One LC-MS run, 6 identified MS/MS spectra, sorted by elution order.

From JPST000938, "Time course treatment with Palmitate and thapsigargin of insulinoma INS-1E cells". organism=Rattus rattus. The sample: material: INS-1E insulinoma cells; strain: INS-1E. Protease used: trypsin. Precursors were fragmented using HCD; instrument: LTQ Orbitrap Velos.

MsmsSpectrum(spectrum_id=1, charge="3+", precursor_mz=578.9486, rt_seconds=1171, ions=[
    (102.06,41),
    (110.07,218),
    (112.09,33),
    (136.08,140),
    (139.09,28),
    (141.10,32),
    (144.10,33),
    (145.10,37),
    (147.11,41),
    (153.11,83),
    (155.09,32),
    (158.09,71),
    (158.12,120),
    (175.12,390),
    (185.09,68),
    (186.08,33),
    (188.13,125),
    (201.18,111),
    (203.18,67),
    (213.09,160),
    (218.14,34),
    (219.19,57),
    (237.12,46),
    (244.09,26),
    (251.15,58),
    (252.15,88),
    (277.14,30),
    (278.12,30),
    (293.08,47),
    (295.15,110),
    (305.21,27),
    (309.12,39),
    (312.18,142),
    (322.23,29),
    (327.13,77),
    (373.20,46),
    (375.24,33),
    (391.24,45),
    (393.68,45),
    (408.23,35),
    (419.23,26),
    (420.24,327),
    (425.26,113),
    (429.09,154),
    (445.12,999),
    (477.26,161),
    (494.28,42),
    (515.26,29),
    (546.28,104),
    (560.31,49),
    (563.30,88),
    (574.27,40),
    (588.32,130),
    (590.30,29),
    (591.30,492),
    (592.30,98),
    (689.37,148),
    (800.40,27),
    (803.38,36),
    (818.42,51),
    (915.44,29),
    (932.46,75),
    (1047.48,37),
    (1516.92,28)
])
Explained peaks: 175.12 (y1); 312.18 (y2); 425.26 (y3); 588.32 (y4); 689.37 (y5); 818.42 (y6); 932.46 (y7); 1047.48 (y8); 420.24 (b1); 477.26 (b2); 591.30 (b3); 803.38 (b5); 158.09 (y1-NH3); 295.15 (y2-NH3); 408.23 (y3-NH3); 800.40 (y6-H2O); 915.44 (y7-NH3); 574.27 (b3-NH3); 563.30 (a3); 185.09 (PD-CO internal); 213.09 (PD internal); 244.09 (NE internal); 251.15 (LH internal); 327.13 (NPD internal); 515.26 (TYLH internal); 102.06 (imm(E)); 110.07 (imm(H)); 112.09 (imm(R-NH3)); 136.08 (imm(Y)); 592.30 (b3 iso1)
Ranking:
* (itraq8)-DGNPDNETYLHR - 99%

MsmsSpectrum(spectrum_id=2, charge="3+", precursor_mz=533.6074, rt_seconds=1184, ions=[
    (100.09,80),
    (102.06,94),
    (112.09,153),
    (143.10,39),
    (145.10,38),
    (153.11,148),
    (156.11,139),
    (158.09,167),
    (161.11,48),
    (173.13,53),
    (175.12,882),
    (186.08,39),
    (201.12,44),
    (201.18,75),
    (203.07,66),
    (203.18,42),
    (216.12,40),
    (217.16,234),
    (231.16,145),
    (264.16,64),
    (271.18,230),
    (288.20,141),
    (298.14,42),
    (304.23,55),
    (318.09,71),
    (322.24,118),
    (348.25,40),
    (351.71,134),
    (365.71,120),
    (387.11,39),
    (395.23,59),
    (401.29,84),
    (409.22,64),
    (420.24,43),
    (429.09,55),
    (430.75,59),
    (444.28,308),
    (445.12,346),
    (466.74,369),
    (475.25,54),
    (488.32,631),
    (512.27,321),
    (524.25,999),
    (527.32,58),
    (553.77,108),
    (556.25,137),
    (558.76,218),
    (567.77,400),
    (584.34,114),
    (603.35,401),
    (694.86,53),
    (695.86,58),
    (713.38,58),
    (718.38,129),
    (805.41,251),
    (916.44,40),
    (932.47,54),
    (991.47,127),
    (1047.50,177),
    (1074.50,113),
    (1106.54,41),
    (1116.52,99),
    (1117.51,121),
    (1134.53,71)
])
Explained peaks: 175.12 (y1); 288.20 (y2); 401.29 (y3); 488.32 (y4); 603.35 (y5); 718.38 (y6); 805.41 (y7); 991.47 (y9); 231.16 (b1++); 556.25 (b7++); 158.09 (y1-NH3); 271.18 (y2-NH3); 916.44 (y8-H2O); 1074.50 (y10-CH4SO); 932.47 (b6-CH4SO); 1047.50 (b7-CH4SO); 1134.53 (b8-CH4SO); 512.27 (precursor-CH4SO+++); 318.09 (SDD internal); 102.06 (imm(E)); 112.09 (imm(R-NH3))
Ranking:
* (itraq8)-RM(ox)GESDDSILR - 99%

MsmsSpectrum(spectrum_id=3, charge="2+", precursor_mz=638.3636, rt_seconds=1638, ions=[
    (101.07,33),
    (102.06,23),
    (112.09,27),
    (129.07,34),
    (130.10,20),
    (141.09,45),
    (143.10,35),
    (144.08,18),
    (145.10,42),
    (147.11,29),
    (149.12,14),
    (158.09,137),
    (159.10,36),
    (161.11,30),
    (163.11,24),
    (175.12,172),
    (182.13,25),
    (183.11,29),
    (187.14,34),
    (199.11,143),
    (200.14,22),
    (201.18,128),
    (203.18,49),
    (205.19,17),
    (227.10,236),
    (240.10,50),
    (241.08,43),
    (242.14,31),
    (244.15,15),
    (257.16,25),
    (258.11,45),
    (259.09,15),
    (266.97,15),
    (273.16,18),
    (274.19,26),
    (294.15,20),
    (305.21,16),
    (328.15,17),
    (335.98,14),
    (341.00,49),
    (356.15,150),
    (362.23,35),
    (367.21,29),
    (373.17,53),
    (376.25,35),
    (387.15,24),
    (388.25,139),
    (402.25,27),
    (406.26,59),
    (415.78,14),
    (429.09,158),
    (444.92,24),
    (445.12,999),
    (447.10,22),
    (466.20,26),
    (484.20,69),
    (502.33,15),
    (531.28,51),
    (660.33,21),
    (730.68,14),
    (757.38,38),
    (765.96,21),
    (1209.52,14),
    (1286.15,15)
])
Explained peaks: 175.12 (y1); 274.19 (y2); 402.25 (y3); 531.28 (y4); 660.33 (y5); 757.38 (y6); 406.26 (b1); 158.09 (y1-NH3); 257.16 (y2-NH3); 101.07 (imm(Q)); 102.06 (imm(E)); 112.09 (imm(R-NH3)); 305.21 (whole tag)
Ranking:
* (itraq8)-TIPEEQVR - 90%

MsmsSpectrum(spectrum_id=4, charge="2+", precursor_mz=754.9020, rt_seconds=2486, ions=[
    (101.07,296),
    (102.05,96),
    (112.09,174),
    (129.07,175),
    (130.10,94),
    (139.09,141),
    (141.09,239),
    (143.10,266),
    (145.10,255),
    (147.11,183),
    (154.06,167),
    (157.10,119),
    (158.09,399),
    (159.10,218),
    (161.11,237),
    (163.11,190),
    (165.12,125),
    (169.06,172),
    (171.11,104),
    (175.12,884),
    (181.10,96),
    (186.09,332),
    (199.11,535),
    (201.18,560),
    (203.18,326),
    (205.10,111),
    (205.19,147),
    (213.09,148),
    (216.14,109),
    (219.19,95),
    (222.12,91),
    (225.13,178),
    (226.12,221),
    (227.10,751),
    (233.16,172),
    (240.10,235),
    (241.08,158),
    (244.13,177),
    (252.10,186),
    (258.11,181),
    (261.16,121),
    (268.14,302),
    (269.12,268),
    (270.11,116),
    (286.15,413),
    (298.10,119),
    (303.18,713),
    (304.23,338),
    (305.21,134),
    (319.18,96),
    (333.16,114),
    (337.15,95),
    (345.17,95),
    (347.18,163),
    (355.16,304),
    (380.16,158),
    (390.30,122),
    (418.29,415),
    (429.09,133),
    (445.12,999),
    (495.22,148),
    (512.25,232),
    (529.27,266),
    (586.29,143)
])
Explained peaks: 175.12 (y1); 303.18 (y2); 529.27 (y4); 418.29 (b1); 158.09 (y1-NH3); 286.15 (y2-NH3); 512.25 (y4-NH3); 390.30 (a1); 333.16 (FGQ internal); 337.15 (PEQ-H2O internal); 355.16 (PEQ internal); 101.07 (imm(Q)); 102.05 (imm(E)); 112.09 (imm(R-NH3)); 305.21 (whole tag)
Ranking:
* (itraq8)-LFGQETPEQR - 90%

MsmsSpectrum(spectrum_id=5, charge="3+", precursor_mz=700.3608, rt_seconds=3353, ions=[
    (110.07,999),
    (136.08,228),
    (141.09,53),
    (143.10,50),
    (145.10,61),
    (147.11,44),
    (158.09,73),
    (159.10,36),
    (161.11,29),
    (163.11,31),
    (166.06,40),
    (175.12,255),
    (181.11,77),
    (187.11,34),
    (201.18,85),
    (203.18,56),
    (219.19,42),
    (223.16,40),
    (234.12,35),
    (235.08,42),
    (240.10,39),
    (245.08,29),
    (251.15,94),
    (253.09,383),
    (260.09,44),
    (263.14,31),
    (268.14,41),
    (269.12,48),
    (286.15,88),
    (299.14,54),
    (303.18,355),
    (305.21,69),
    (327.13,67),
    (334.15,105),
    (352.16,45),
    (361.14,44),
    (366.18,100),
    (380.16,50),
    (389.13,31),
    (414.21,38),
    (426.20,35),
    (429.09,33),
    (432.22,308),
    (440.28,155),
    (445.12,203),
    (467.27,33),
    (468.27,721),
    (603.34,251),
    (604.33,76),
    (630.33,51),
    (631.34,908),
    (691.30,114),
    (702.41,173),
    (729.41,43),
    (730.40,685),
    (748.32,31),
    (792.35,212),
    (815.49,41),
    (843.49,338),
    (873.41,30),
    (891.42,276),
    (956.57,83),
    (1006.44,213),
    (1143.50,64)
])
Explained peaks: 175.12 (y1); 303.18 (y2); 432.22 (y3); 691.30 (y6); 792.35 (y7); 891.42 (y8); 1006.44 (y9); 1143.50 (y10); 468.27 (b1); 631.34 (b2); 730.40 (b3); 843.49 (b4); 956.57 (b5); 158.09 (y1-NH3); 286.15 (y2-NH3); 414.21 (y3-H2O); 873.41 (y8-H2O); 440.28 (a1); 603.34 (a2); 702.41 (a3); 815.49 (a4); 223.16 (LH-CO internal); 245.08 (DE internal); 251.15 (LH internal); 253.09 (HD internal); 260.09 (SGD internal); 263.14 (YV internal); 352.16 (HDV internal); 361.14 (TSGD internal); 366.18 (LHD internal); 389.13 (SGDE internal); 110.07 (imm(H)); 136.08 (imm(Y)); 305.21 (whole tag)
Ranking:
* (itraq8)-YYVLLHDVTSGDEQR - 99%

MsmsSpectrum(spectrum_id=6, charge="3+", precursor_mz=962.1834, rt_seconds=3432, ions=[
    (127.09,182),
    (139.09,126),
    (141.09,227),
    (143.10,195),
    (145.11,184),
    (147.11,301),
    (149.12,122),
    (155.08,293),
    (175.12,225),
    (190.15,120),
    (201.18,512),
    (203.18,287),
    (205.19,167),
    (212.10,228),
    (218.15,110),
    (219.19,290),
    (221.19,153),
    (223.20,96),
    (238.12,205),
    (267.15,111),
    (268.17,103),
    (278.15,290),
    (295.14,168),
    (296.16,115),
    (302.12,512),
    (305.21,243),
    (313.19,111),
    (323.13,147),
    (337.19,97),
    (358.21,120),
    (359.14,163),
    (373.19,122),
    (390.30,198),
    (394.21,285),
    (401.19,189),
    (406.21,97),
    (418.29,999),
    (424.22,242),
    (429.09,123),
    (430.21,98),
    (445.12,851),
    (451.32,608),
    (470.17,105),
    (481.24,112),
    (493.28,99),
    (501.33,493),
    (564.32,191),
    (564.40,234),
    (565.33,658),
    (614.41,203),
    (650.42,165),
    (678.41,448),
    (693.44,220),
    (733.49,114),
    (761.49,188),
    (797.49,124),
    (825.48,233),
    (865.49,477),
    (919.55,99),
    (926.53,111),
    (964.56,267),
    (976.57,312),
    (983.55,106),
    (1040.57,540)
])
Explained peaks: 451.32 (y1); 564.40 (y2); 693.44 (y3); 865.49 (y5); 964.56 (y6); 418.29 (b1); 565.33 (b2); 678.41 (b3); 825.48 (b4); 926.53 (b5); 983.55 (b6); 1040.57 (b7); 501.33 (b2-CH4SO); 614.41 (b3-CH4SO); 761.49 (b4-CH4SO); 919.55 (b6-CH4SO); 976.57 (b7-CH4SO); 390.30 (a1); 650.42 (a3); 797.49 (a4); 212.10 (GGP internal); 278.15 (PPT-H2O internal); 296.16 (PPT internal); 302.12 (PGM(ox) internal); 359.14 (GPGM(ox) internal); 401.19 (PGM(ox)V internal); 424.22 (PPTQ internal); 481.24 (PPTQG internal); 305.21 (whole tag)
Ranking:
* (itraq8)-IM(ox)LFTGGPPTQGPGM(ox)VVGDELK(itraq8) - 99%